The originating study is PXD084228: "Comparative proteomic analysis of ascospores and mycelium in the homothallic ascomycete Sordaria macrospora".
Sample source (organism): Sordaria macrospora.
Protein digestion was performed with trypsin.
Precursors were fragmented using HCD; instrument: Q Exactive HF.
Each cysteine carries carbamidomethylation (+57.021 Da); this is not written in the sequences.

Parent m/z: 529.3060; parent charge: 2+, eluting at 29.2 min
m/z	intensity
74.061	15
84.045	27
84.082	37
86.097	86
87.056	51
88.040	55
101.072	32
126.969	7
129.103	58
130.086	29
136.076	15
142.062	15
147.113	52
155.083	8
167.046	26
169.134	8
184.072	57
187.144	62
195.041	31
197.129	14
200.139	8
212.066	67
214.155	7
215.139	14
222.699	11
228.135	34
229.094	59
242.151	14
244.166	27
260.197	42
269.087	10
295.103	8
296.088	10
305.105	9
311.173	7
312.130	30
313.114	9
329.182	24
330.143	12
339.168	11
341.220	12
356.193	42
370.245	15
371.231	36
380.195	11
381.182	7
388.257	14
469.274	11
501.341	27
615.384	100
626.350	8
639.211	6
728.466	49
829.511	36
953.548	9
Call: NNTINLQLK, 0.99
Formula: C45H80N14O15 | Precursor mass error: +4.4 ppm | Backbone bonds with an ion: 7 of 8 | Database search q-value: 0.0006 | Source protein: DUF1993 domain-containing protein (SMACR_03562, A0A8S9A592) | Precursor neutral mass: 1056.597 Da | Order not shown by the fragments: none
Matched peaks: immonium T = 74.061, immonium Q-NH3 = 84.045, immonium K-NH3 = 84.082, immonium L/I = 86.097, a(1) = 87.056, immonium Q = 101.072, y(1)-H2O = 129.103, y(1)-NH3 = 130.086, y(1) = 147.113, internal TI-CO = 187.144, internal TI-H2O = 197.129, internal IN-CO = 200.139, b(2)-NH3 = 212.066, internal LQ-CO = 214.155, internal TI = 215.139, internal IN = 228.135, b(2) = 229.094, internal LQ = 242.151, y(2) = 260.197, internal NTI-H2O = 311.173, b(3)-H2O = 312.130, b(3)-NH3 = 313.114, internal NTI = 329.182, b(3) = 330.143, internal INL = 341.220, internal NLQ = 356.193, y(3)-H2O = 370.245, y(3)-NH3 = 371.231, y(3) = 388.257, y(4) = 501.341, y(5) = 615.384, y(6) = 728.466, y(7) = 829.511